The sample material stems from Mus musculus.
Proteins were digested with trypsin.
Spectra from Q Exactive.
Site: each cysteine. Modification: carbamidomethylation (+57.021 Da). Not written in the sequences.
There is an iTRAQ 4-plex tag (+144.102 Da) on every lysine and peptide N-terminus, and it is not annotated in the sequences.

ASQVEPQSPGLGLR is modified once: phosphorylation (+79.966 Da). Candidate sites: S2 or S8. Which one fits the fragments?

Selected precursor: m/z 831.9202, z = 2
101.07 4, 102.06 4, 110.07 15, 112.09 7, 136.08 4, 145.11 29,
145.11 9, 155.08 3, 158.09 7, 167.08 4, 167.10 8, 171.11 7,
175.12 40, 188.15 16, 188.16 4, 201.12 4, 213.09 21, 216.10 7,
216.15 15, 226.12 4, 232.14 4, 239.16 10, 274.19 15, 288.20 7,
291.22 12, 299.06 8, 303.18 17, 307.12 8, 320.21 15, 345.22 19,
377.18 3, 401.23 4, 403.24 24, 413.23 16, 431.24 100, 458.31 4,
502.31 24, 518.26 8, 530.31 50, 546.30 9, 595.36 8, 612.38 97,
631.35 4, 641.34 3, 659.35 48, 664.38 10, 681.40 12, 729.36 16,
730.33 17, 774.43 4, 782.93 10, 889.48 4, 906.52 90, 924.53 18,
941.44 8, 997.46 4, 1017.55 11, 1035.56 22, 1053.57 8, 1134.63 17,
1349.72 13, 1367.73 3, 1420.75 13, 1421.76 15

It sits on S8: ASQVEPQS[Phospho]PGLGLR. On the basis of b3+ at 431.24, b4+ at 530.31 and b5+ at 659.35, the site that fits is S8, not S2.

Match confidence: near certain
Annotation: 101.07 [immonium Q]; 102.06 [immonium E]; 112.09 [immonium R-NH3]; 145.11 [whole tag]; 155.08 [int(PG)]; 158.09 [y1-NH3+]; 171.11 [int(GL)]; 175.12 [y1+]; 188.15 [a1+]; 216.10 [int(SQ)]; 216.15 [b1+]; 226.12 [int(PQ)]; 288.20 [y2+]; 303.18 [b2+]; 345.22 [y3+]; 403.24 [a3+]; 413.23 [b3-H2O+]; 431.24 [b3+]; 458.31 [y4+]; 502.31 [a4+]; 530.31 [b4+]; 595.36 [y6-NH3+]; 612.38 [y6+]; 631.35 [a5+]; 641.34 [b5-H2O+]; 659.35 [b5+]; 681.40 [y7-H3PO4+]; 782.93 [p-H3PO4++]; 906.52 [y9-H3PO4+]; 1035.56 [y10-H3PO4+]; 1134.63 [y11-H3PO4+]; 1349.72 [y13-H3PO4+]